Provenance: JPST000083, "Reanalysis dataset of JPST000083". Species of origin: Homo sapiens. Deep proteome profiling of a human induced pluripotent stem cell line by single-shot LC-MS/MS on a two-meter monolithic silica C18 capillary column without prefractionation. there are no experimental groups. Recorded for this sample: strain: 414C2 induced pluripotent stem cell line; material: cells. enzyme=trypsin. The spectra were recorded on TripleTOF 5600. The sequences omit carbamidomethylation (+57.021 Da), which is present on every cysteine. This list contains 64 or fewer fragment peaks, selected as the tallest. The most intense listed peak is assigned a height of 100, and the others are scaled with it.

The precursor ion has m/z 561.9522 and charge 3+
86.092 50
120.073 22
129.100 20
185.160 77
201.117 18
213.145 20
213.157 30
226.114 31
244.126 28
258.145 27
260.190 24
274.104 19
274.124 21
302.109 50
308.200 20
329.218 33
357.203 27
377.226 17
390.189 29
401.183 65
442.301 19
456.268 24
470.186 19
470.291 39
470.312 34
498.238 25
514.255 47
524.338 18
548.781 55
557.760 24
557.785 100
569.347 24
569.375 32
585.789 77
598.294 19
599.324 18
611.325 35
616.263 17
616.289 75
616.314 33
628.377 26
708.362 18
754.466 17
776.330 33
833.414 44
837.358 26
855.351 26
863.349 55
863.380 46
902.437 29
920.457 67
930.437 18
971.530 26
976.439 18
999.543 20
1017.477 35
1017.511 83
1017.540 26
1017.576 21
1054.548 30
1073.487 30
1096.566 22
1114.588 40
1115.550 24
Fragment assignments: 390.19 is y3, 616.29 is y5, 776.33 is y6, 863.35 is y7, 976.44 is y8, 1073.49 is y9, 302.11 is b2, 401.18 is b3, 514.26 is b4, 611.33 is b5, 708.36 is b6, 129.10 is y1-18, 258.15 is y2-18, 598.29 is y5-18, 274.12 is a2, 470.19 is internal PENE
Suggested sequence: DWVIPPISCPENEK 0.90
PTMs: only the fixed ones
Error: +22.2 ppm
Explained intensity: 26%
From protein: Cadherin-1 (CDH1, P12830)
Taxon: Homo sapiens
Precursor neutral mass: 1682.835 Da